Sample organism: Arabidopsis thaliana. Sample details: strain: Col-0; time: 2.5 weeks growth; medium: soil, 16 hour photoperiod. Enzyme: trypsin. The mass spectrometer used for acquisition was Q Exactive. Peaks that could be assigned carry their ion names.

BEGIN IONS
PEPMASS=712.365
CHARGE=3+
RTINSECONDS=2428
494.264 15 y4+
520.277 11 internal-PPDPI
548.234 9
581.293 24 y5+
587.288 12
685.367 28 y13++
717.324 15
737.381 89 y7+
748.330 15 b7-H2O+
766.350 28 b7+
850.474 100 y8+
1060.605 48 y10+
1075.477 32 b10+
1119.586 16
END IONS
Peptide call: FEGITM[Oxidation]APPDPILGVSEAFK
Probability correct: 90%
Runners-up: nothing close
Modifications: oxidation on M6
Elemental formula: C98H151N21O30S
Backbone bonds with an ion: 6 of 19
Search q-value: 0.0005
Observed mass: 2134.073 Da